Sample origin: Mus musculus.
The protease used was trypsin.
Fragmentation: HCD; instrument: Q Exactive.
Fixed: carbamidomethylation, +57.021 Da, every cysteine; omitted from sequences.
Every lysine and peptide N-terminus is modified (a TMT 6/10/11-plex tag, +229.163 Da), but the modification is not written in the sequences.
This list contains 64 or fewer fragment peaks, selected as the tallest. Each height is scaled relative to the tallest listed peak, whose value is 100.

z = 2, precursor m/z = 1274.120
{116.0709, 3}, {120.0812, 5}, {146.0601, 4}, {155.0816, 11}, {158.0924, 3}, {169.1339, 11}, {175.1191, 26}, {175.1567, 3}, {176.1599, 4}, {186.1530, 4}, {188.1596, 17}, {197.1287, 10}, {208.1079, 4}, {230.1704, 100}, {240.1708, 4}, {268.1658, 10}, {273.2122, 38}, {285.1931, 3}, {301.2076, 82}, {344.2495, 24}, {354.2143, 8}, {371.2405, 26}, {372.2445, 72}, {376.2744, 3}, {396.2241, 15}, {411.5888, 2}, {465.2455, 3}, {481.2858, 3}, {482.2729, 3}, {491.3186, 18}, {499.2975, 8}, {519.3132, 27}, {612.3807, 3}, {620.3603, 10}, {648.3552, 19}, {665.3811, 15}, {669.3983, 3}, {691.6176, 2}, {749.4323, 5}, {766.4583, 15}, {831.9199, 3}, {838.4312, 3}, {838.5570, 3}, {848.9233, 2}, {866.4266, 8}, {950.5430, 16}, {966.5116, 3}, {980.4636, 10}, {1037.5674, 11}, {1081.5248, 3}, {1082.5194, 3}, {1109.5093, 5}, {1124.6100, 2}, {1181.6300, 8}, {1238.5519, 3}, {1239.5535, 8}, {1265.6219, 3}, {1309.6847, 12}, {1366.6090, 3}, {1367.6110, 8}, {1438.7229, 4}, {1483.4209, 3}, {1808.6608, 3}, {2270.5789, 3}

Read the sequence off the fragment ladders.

The precursor ion at m/z 1274.120 carries charge 2+, so its neutral mass is 2546.225 Da.

Beginning at water plus a proton (19.018), read the y ions from the C-terminus:
y1 175.1191: +156.1013 = R
y3 371.2405: +196.1214 = a gap that may be P + V (this step gives no order)
y4 499.2975: +128.0570 = Q
y5 612.3807: +113.0832 = L/I
y6 669.3983: +57.0176 = G
y7 766.4583: +97.0600 = P
y9 950.5430: +184.0847 = a gap that may be P + S (this step gives no order)
y10 1037.5674: +87.0244 = S
y11 1124.6100: +87.0426 = S
y12 1181.6300: +57.0200 = G
y? 1309.6847: +128.0547 = a gap that may be Q, or A + G (this step gives no order)
y? 1438.7229: +129.0382 = E
Last y ion to whole peptide (MH+): 1108.51 = a gap, left open

b ions, from the N-terminus, starting at a proton (1.007):
b1 301.2076: +300.2003 = A with the terminal +229.16
b2 372.2445: +71.0369 = A
b3 519.3132: +147.0687 = F
b4 648.3552: +129.0420 = E
b? 866.4266: +218.0714 = a gap that may be A + M(+15.99), or M + S (this step gives no order)
b? 980.4636: +114.0370 = N
b? 1109.5093: +129.0457 = E
b? 1238.5519: +129.0426 = E
b? 1366.6090: +128.0571 = a gap that may be Q, or A + G (this step gives no order)

Partial sequence: AAFE[gap 218.0714]NEE[gap 128.0571]GSS[gap 184.0847]PGLQ[gap 196.1214]R. L is written for L/I.

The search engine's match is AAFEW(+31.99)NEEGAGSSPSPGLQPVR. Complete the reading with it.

- W(+31.99): calculated 218.069, observed 218.0714
- GA: calculated 128.059, observed 128.0571
- PS: calculated 184.085, observed 184.0847
- PV: calculated 196.121, observed 196.1214
Calculated mass 2546.224 Da; observed 2546.225 Da.

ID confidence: 90%
Labelled peaks: cleaved tag 230.17, b1 301.21, b2 372.24, a1 273.21, b3 519.31, y3 371.24, y1 175.12, a2 344.25, b4 648.36, a3 491.32, y9 950.54, PGLQ internal 396.22, y7 766.46, y14 1309.68, y10 1037.57, PV-CO internal 169.13, PG internal 155.08, a4 620.36, PGL internal 268.17, PV internal 197.13, b6 980.46, y3-NH3 354.21, b5 866.43, y12 1181.63, y4 499.30, imm(F) 120.08, b7 1109.51, y7-NH3 749.43, y15 1438.72, y4-H2O 481.29, b10 1366.61, a5 838.43, y6 669.40, y4-NH3 482.27, y5 612.38, b8 1238.55, y1-NH3 158.09, y11 1124.61